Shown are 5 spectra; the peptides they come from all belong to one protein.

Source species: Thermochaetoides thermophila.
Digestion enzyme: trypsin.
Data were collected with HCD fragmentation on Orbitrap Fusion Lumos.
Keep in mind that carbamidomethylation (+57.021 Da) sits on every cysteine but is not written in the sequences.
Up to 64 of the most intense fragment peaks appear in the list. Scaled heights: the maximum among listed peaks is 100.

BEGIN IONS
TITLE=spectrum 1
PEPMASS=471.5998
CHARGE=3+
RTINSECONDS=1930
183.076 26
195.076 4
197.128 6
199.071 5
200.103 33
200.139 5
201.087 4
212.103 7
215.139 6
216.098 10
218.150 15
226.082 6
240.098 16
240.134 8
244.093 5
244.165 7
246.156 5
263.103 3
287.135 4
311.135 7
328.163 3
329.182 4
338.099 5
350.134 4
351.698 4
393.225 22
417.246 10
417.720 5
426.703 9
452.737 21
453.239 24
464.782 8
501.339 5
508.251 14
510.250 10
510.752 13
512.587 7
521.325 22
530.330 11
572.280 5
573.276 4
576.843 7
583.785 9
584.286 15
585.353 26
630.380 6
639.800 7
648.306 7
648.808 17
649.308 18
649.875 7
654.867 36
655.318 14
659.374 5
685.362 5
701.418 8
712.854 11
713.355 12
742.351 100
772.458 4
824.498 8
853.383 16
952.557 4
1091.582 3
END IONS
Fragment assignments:
218.150 y2+
417.246 y4+
530.330 y5+
659.374 y6+
772.458 y7+
464.782 y8++
521.325 y9++
585.353 y10++
649.875 y11++
244.093 b2+
200.139 y2-H2O+
329.182 y3-NH3+
576.843 y10-NH3++
226.082 b2-H2O+
216.098 a2+
Leading candidate: NEQLRLELAQAK, near certain
Likely also present: AQSFDFAR/2 at m/z 471.23, with b2+ 200.103, y2+ 246.156, b3+ 287.135, y3+ 393.225, y4+ 508.251, y5+ 655.318, y6+ 742.351

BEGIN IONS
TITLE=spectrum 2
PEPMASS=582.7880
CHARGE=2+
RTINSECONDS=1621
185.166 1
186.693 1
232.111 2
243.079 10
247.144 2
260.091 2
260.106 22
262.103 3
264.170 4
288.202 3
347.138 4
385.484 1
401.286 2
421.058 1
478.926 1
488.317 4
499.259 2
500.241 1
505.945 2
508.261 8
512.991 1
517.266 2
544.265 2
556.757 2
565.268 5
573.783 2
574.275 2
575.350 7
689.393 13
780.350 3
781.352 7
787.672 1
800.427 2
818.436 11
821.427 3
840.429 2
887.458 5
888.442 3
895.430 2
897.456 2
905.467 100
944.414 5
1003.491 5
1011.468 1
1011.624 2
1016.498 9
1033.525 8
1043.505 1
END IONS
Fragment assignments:
288.202 y2+
401.286 y3+
488.317 y4+
575.350 y5+
689.393 y6+
818.436 y7+
905.467 y8+
1033.525 y9+
517.266 y9++
260.106 b2+
347.138 b3+
800.427 y7-H2O+
887.458 y8-H2O+
888.442 y8-NH3+
1016.498 y9-NH3+
508.261 y9-H2O++
243.079 b2-NH3+
232.111 a2+
573.783 prec-H2O++
574.275 prec-NH3++
Leading candidate: MQSENSSLIR, near certain

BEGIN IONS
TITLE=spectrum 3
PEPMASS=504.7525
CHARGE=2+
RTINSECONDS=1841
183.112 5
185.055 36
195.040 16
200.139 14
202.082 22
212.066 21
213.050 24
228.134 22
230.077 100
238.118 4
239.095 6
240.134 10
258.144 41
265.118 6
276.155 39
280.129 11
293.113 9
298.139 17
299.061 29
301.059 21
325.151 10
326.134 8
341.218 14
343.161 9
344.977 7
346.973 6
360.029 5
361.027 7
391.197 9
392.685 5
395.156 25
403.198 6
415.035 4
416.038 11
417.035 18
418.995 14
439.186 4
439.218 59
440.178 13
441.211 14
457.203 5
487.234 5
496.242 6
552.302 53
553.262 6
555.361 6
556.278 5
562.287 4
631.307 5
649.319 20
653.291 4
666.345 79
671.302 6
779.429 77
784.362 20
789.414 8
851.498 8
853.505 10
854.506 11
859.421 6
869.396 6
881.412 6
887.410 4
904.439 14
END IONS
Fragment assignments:
276.155 y2+
439.218 y3+
552.302 y4+
666.345 y5+
779.429 y6+
230.077 b2+
343.161 b3+
457.203 b4+
258.144 y2-H2O+
649.319 y5-NH3+
212.066 b2-H2O+
213.050 b2-NH3+
325.151 b3-H2O+
326.134 b3-NH3+
440.178 b4-NH3+
553.262 b5-NH3+
202.082 a2+
496.242 prec-NH3++
200.139 int NL-CO
228.134 int NL
265.118 int YE-CO
293.113 int YE
341.218 int LNL
391.197 int NLY
Leading candidate: DNLNLYEK, near certain

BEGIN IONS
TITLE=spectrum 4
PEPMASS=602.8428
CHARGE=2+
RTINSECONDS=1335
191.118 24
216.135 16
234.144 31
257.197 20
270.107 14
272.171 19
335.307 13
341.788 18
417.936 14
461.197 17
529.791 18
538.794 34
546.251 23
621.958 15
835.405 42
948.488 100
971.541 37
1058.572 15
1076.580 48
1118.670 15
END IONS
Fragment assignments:
234.144 y2+
835.405 y7+
948.488 y8+
1076.580 y9+
538.794 y9++
257.197 b2+
971.541 b8+
1058.572 b9+
529.791 b9++
216.135 y2-H2O+
Leading candidate: KKLEETLESK, near certain

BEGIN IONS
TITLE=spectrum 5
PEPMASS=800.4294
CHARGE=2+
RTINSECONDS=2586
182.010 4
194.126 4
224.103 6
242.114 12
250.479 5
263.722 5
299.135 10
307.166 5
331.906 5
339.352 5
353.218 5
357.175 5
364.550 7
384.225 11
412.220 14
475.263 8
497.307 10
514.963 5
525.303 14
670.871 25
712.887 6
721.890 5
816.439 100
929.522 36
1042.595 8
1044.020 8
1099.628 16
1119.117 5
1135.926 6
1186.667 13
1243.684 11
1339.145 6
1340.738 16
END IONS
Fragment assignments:
475.263 y4+
816.439 y7+
929.522 y8+
1042.595 y9+
1099.628 y10+
1186.667 y11+
1243.684 y12+
1340.738 y13+
670.871 y13++
357.175 b4+
712.887 y14-NH3++
242.114 b3-H2O+
299.135 int PGSG
412.220 int PGSGI
525.303 int PGSGIL
Leading candidate: ASTPGSGILPMITAQR, near certain

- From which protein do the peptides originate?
  Protein CASP (CTHT_0067910, G0SGX5, Chaetomium thermophilum).

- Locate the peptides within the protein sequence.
  KKLEETLESK (172-181), NEQLRLELAQAK (270-281), MQSENSSLIR (301-310), ASTPGSGILPMITAQR (511-526), DNLNLYEK (560-567).

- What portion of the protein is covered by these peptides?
  Together they cover 56 out of 735 residues (8%).